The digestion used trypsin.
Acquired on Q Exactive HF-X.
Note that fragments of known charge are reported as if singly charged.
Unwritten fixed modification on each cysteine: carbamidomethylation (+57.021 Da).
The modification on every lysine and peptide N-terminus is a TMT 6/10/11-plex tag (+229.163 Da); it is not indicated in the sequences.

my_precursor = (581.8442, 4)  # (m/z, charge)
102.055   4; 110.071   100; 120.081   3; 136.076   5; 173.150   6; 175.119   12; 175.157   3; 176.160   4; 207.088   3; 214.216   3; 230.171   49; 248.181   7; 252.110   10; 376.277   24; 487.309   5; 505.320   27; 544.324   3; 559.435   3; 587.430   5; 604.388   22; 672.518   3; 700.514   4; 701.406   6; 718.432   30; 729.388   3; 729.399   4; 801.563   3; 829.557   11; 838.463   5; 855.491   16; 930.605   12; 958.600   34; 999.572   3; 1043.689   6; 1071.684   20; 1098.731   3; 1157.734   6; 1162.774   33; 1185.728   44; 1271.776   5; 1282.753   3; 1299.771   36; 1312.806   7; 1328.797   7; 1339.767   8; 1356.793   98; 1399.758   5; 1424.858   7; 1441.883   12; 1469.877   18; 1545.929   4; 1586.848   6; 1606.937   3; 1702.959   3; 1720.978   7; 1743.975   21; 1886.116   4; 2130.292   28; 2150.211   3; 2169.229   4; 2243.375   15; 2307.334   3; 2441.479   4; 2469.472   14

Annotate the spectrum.
m/z 376.277: y1
m/z 505.320: y2
m/z 604.388: y3
m/z 718.432: y4
m/z 855.491: y5
m/z 587.430: b1
m/z 700.514: b2
m/z 829.557: b3
m/z 958.600: b4
m/z 1071.684: b5
m/z 1185.728: b6
m/z 1299.771: b7
m/z 1356.793: b8
m/z 1469.877: b9
m/z 1606.937: b10
m/z 1720.978: b11
m/z 487.309: y2-H2O
m/z 701.406: y4-NH3
m/z 838.463: y5-NH3
m/z 1282.753: b7-NH3
m/z 1339.767: b8-NH3
m/z 1702.959: b11-H2O
m/z 559.435: a1
m/z 672.518: a2
m/z 801.563: a3
m/z 930.605: a4
m/z 1043.689: a5
m/z 1157.734: a6
m/z 1271.776: a7
m/z 1328.797: a8
m/z 1441.883: a9
m/z 252.110: int(HN)
m/z 102.055: imm(E)
m/z 110.071: imm(H)
m/z 230.171: cleaved tag

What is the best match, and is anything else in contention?
KIEEINNGLHNVEK
Match probability: 0.99

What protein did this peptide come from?
Nesprin-2 (SYNE2, Q8WXH0), residues 3691 to 3704.

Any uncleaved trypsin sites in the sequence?
1, after K1.